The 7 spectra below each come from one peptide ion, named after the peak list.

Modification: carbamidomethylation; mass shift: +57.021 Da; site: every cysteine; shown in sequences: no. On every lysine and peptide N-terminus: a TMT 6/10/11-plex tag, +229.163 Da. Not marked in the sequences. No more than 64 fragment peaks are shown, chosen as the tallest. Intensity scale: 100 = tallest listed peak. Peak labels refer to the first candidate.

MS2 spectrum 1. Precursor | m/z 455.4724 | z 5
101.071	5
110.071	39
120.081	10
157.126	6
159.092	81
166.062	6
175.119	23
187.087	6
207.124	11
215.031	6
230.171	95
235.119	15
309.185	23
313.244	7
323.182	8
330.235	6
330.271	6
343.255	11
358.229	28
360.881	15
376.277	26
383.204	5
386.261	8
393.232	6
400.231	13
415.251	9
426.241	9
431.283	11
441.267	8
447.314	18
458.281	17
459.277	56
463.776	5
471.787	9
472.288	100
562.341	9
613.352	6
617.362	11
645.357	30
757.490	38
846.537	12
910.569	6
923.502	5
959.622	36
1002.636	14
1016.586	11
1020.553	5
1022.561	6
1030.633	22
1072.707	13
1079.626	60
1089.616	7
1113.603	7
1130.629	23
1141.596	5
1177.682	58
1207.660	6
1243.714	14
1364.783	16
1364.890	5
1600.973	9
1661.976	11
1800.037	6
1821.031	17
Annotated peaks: 376.277 is y1+, 447.314 is y2+, 1016.586 is y6+, 1130.629 is y7+, 1243.714 is y8+, 1600.973 is y9+, 343.255 is b1+, 458.281 is b2+, 1030.633 is b5+, 1113.603 is y7-NH3+, 613.352 is y8-H2O++, 1002.636 is a5+, 101.071 is immonium Q, 110.071 is immonium H, 120.081 is immonium F, 230.171 is tag ion
Best candidate: IDSQKLNFREHAK (0.99)
Chemical formula: C93[13C]12H172N25[15N]3O27
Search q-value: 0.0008
Species: Homo sapiens

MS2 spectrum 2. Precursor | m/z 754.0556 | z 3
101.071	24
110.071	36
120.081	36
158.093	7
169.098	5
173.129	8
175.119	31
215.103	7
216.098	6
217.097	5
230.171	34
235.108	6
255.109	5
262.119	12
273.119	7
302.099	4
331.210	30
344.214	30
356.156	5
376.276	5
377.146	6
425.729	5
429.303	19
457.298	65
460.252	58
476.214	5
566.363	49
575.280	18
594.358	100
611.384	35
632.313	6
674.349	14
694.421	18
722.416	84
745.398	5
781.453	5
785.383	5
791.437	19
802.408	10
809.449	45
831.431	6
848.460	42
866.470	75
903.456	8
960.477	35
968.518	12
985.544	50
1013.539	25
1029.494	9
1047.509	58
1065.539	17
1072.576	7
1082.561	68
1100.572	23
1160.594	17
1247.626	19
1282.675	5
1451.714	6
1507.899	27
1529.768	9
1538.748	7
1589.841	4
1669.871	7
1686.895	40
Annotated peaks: 175.119 is y1+, 331.210 is y3+, 460.252 is y4+, 575.280 is y5+, 674.349 is y6+, 802.408 is y7+, 903.456 is y8+, 960.477 is y9+, 1047.509 is y10+, 1160.594 is y11+, 1247.626 is y12+, 1451.714 is y14+, 1538.748 is y15+, 344.214 is b1+, 457.298 is b2+, 594.358 is b3+, 722.416 is b4+, 809.449 is b5+, 866.470 is b6+, 1013.539 is b7+, 1100.572 is b8+, 158.093 is y1-NH3+, 785.383 is y7-NH3+, 1029.494 is y10-H2O+, 791.437 is b5-H2O+, 848.460 is b6-H2O+, 1082.561 is b8-H2O+, 1282.675 is b10-H2O+, 429.303 is a2+, 566.363 is a3+, 694.421 is a4+, 781.453 is a5+, 985.544 is a7+, 1072.576 is a8+, 215.103 is VD internal, 216.098 is QS internal, 217.097 is FS-H2O internal, 235.108 is FS internal, 255.109 is QSG-H2O internal, 273.119 is QSG internal, 302.099 is DEG internal, 101.071 is immonium Q, 110.071 is immonium H, 120.081 is immonium F, 230.171 is tag ion
Best candidate: NLHQSGFSLSGTQVDEGVR (0.99)
Chemical formula: C93[13C]4H155N28[15N]O33
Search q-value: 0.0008
Species: Homo sapiens

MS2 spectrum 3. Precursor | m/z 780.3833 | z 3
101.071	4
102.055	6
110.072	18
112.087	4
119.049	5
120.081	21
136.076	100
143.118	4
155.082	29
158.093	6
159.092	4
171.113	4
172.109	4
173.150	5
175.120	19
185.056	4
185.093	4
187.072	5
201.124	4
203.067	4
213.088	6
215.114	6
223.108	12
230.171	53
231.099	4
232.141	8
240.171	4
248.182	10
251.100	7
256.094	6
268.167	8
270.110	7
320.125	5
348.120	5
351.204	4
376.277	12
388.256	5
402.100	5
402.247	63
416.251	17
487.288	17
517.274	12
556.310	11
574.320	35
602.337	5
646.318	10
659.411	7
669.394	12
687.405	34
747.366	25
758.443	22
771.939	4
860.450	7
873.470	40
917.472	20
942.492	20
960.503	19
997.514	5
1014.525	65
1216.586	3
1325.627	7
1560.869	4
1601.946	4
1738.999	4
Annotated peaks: 175.120 is y1+, 232.141 is y2+, 402.247 is y4+, 517.274 is y5+, 646.318 is y6+, 747.366 is y7+, 860.450 is y8+, 917.472 is y9+, 1014.525 is y10+, 1216.586 is y12+, 416.251 is b1+, 487.288 is b2+, 574.320 is b3+, 687.405 is b4+, 758.443 is b5+, 873.470 is b6+, 960.503 is b7+, 1325.627 is b10+, 158.093 is y1-NH3+, 215.114 is y2-NH3+, 556.310 is b3-H2O+, 669.394 is b4-H2O+, 942.492 is b7-H2O+, 388.256 is a1+, 659.411 is a4+, 143.118 is GL-CO internal, 155.082 is PG internal, 171.113 is GL internal, 185.056 is DS-H2O internal, 185.093 is DP-CO internal, 187.072 is AD internal, 201.124 is SL internal, 203.067 is DS internal, 213.088 is DP internal, 231.099 is TE internal, 268.167 is PGL internal, 270.110 is DPG internal, 102.055 is immonium E, 112.087 is immonium R-NH3, 136.076 is immonium Y, 159.092 is immonium W, 230.171 is tag ion
Best candidate: WASLADSYSDPGLTEDGLGR (0.99)
Chemical formula: C99[13C]4H156N25[15N]O36
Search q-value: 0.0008
Species: Homo sapiens

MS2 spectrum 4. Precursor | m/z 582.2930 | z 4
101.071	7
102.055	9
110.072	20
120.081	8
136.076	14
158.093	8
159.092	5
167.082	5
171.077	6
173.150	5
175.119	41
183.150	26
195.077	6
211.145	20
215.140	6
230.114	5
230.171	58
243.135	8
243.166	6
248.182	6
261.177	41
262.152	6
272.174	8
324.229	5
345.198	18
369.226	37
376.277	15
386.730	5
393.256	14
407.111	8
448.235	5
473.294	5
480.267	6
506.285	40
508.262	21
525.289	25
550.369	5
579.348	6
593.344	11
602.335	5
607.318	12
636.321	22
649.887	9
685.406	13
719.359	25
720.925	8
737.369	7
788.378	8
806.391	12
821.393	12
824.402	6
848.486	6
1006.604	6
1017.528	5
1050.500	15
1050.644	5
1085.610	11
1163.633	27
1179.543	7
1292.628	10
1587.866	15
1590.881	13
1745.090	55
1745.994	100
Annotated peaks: 175.119 is y1+, 272.174 is y2+, 369.226 is y3+, 506.285 is y4+, 821.393 is y7+, 1050.500 is y9+, 1179.543 is y10+, 1292.628 is y11+, 345.198 is b1+, 508.262 is b2+, 636.321 is b3+, 737.369 is b4+, 824.402 is b5+, 158.093 is y1-NH3+, 719.359 is b4-H2O+, 806.391 is b5-H2O+, 480.267 is a2+, 324.229 is PLL internal, 101.071 is immonium Q, 102.055 is immonium E, 110.072 is immonium H, 136.076 is immonium Y, 230.171 is tag ion
Best candidate: DYQTSPLLETQAEDHPPR (0.99)
Chemical formula: C98[13C]4H157N26[15N]O35
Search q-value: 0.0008
Species: Homo sapiens

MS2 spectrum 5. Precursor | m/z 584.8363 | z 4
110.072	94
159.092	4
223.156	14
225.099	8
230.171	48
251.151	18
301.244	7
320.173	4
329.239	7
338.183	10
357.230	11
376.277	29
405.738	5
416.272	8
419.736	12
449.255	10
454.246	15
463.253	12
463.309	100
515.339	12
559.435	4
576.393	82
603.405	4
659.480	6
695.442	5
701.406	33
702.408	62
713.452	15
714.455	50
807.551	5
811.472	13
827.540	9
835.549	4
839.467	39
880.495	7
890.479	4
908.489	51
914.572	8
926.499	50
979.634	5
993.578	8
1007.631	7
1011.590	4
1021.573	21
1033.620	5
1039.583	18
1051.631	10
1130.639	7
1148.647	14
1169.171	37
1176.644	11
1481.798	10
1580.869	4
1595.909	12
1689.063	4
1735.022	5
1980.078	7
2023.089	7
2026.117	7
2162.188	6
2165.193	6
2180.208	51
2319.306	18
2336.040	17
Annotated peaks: 376.277 is y1+, 835.549 is b3+, 1007.631 is b5+, 559.435 is a1+, 807.551 is a3+, 979.634 is a5+, 110.072 is immonium H, 159.092 is immonium W, 230.171 is tag ion
Best candidate: KTFTAWCNSHLRK (0.90)
Chemical formula: C97[13C]12H173N26[15N]3O25S
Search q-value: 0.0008

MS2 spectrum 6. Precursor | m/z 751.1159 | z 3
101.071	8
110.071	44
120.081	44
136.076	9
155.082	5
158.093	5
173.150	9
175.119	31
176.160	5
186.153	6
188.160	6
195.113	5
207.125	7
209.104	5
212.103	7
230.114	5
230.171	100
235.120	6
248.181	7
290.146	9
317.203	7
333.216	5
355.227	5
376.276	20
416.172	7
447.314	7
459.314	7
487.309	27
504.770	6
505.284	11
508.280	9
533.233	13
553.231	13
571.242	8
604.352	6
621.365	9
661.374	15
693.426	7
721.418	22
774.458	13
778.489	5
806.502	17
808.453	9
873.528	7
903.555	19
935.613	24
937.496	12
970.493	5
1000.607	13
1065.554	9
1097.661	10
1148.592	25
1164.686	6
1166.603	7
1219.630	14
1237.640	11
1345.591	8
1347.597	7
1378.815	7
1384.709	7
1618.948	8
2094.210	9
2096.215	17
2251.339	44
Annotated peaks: 376.276 is y1+, 447.314 is y2+, 935.613 is y4+, 1164.686 is y6+, 1378.815 is y8+, 317.203 is b1+, 505.284 is b3+, 604.352 is b4+, 661.374 is b5+, 774.458 is b6+, 873.528 is b7+, 2251.339 is parent+, 230.171 is tag ion
Best candidate: SSTVGLVTLNDMKAK (0.90)
Chemical formula: C90[13C]12H178N21[15N]3O29S
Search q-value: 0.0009
Species: Homo sapiens

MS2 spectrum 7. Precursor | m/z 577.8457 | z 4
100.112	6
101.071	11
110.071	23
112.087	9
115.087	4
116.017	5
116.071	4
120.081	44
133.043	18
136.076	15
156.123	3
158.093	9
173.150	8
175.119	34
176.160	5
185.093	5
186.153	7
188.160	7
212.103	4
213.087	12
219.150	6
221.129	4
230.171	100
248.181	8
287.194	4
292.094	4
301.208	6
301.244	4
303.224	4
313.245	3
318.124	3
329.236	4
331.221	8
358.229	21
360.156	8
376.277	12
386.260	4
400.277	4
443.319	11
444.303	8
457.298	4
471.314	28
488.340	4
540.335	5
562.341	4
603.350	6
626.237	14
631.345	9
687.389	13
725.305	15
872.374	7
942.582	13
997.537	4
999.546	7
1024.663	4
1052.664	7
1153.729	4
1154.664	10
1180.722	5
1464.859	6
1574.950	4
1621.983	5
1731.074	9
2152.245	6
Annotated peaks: 175.119 is y1+, 1621.983 is y10+, 331.221 is b1+, 444.303 is b2+, 687.389 is b4+, 158.093 is y1-NH3+, 303.224 is a1+, 101.071 is immonium Q, 112.087 is immonium R-NH3, 120.081 is immonium F, 230.171 is tag ion
Best candidate: TIQDVFKSNKEVGR (0.90)
Chemical formula: C94[13C]12H177N24[15N]3O29
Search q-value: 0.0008
Species: Homo sapiens

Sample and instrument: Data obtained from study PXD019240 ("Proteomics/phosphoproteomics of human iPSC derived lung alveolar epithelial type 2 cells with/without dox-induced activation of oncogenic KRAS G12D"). Biological source: Homo sapiens. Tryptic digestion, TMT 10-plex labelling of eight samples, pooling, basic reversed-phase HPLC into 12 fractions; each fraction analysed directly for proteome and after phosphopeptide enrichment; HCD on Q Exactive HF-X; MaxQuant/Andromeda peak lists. The sample was digested using trypsin. Recorded on Q Exactive HF-X. Fragments with a clear isotope pattern were recalculated as singly charged ions.